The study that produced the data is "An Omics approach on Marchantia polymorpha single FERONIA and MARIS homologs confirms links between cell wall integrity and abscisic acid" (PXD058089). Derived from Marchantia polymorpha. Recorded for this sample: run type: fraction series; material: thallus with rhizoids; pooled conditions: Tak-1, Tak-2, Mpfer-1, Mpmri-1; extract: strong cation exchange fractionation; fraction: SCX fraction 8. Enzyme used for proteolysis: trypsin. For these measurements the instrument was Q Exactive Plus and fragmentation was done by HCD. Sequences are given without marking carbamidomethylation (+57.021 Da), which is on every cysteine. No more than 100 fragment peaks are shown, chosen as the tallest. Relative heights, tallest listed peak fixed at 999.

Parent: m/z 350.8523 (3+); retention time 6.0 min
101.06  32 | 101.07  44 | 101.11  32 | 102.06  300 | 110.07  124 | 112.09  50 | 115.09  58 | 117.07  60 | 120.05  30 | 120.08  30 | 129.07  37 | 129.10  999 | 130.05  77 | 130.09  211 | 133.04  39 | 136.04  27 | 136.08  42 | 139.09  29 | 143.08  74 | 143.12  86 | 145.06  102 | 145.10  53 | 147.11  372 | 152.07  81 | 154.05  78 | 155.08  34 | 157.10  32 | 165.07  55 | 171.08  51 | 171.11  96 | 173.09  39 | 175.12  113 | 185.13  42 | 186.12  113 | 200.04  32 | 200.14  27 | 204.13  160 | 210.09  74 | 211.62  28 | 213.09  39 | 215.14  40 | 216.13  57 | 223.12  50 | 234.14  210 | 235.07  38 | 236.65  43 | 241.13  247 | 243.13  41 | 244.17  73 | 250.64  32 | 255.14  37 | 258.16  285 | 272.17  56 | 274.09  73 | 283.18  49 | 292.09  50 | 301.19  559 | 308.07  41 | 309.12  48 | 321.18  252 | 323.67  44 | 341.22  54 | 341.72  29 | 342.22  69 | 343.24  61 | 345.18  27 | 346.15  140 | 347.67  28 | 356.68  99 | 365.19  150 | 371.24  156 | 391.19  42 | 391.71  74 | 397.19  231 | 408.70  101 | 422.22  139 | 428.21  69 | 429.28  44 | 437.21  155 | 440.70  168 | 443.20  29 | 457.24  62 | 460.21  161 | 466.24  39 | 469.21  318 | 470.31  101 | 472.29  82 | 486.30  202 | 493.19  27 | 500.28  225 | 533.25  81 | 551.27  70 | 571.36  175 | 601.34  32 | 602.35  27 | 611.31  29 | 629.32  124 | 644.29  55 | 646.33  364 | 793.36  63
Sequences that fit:
- TRLEETSSK - 99%
PTMs: none
Chemical formula: C42H75N13O18
Calculated monoisotopic mass: 1049.5353 Da
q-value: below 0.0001
Precursor neutral mass: 1049.535 Da
Peak assignments:
* 101.11 = imm. K
* 102.06 = imm. E
* 112.09 = imm. R-NH3
* 129.10 = y_1-H2O
* 130.09 = y_1-NH3
* 147.11 = y_1
* 186.12 = b_3++
* 211.62 = y_4++
* 216.13 = y_2-H2O
* 234.14 = y_2
* 241.13 = b_2-NH3
* 250.64 = b_4++
* 258.16 = b_2
* 321.18 = y_3
* 343.24 = a_3
* 371.24 = b_3
* 422.22 = y_4
* 466.24 = y_8-H2O++
* 472.29 = a_4
* 500.28 = b_4
* 533.25 = y_5-H2O
* 551.27 = y_5
* 629.32 = b_5
Apparently also in the isolation window: LGSM[+15.9949]CGKPGK (3+), giving b_2 171.11, y_2 204.13, y_3 301.19, y_4 429.28, y_5 486.30, y_6 646.33, y_7 793.36